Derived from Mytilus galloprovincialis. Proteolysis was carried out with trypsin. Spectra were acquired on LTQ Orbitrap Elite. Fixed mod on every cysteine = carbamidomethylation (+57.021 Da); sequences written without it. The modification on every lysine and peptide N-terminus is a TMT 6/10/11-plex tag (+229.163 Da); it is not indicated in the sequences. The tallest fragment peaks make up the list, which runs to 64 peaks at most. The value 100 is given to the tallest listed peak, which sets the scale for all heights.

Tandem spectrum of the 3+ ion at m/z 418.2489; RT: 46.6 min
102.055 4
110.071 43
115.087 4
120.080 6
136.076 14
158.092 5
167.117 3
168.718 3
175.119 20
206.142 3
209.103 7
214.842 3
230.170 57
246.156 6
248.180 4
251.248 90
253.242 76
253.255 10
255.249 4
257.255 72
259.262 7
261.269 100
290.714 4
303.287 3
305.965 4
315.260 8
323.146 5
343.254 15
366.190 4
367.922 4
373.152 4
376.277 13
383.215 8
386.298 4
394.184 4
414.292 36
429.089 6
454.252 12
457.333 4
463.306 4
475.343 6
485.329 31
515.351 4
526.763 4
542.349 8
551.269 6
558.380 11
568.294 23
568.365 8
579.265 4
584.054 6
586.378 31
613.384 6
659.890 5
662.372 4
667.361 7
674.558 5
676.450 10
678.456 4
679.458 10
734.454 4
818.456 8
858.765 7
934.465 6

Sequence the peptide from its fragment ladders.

For precursor m/z 418.2489 and charge 3+: neutral mass 1251.725 Da.

y ions: C-terminus first, starting mass water plus a proton (19.018):
y1 175.119: +156.101 = R
y2 246.156: +71.037 = A
y3 383.215: +137.059 = H
y4 454.252: +71.037 = A
y5 568.294: +114.042 = N
y6 667.361: +99.067 = V
Whole peptide (MH+) minus the last y ion: 585.37 = an open gap

Here is the b series, read from the N-terminus and starting from a proton (1.007):
b1 343.254: +342.247 = L/I with the terminal +229.16
b2 414.292: +71.038 = A
b3 485.329: +71.037 = A
b4 586.378: +101.049 = T

Peptide match LAATVNAHAR; calc. mass 1251.725 Da. Telling L from I takes more than these masses.

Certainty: 99%
Peaks accounted for: 110.07 = immonium H | 158.09 = y1-NH3 | 175.12 = y1 | 230.17 = cleaved tag | 246.16 = y2 | 315.26 = a1 | 323.15 = NAH internal | 343.25 = b1 | 366.19 = y3-NH3 | 383.22 = y3 | 386.30 = a2 | 394.18 = NAHA internal | 414.29 = b2 | 454.25 = y4 | 457.33 = a3 | 485.33 = b3 | 551.27 = y5-NH3 | 558.38 = a4 | 568.29 = y5 | 568.37 = b4-H2O | 586.38 = b4 | 667.36 = y6